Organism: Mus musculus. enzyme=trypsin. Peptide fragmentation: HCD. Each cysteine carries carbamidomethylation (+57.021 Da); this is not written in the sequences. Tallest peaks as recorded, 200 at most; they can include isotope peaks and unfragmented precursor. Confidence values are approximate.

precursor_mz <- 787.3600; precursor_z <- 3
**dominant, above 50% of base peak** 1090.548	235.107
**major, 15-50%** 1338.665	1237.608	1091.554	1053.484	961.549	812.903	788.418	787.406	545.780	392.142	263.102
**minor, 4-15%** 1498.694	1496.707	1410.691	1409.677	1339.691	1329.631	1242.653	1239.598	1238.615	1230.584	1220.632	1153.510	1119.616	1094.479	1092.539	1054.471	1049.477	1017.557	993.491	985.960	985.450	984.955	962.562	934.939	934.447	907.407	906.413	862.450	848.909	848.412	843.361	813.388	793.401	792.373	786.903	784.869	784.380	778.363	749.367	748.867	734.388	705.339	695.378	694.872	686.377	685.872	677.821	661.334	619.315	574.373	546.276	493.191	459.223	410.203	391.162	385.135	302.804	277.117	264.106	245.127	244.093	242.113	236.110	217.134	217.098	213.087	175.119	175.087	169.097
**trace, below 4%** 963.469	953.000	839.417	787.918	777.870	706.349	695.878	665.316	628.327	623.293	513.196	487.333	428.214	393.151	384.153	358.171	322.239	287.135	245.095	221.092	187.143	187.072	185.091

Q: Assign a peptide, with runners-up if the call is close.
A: DFETGDAGASATFPMQCSALRK
Match confidence: 0.99
Also possible: none found

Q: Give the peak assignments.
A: 235.107 a2, 1090.548 y9, 263.102 b2, 1091.554 y9 iso1, 1237.608 y10, 545.780 y9++, 1338.665 y11, 812.903 y15++, 392.142 b3, 985.450 y19++ iso1, 1496.707 y13, 984.955 y19++, 1238.615 y10 iso1, 848.412 y16++, 1409.677 y12, 217.134 int. FP-CO, 236.110 a2 iso1, 748.867 y13++, 934.447 y18++, 546.276 y9++ iso1, 848.909 y16++ iso1, 734.388 y6, 862.450 y7, 245.127 int. FP, 985.960 y19++ iso2, 1410.691 y12 iso1, 493.191 b4, 1049.477 y20++, 784.380 y14++, 619.315 y10++, 749.367 y13++ iso1, 993.491 y8, 661.334 y11-NH3++, 277.117 int. FE, 574.373 y5, 705.339 y12++, 264.106 b2 iso1, 244.093 int. GDA, 287.135 int. AGAS, 839.417 y16-H2O++, 187.072 int. DA, 487.333 y4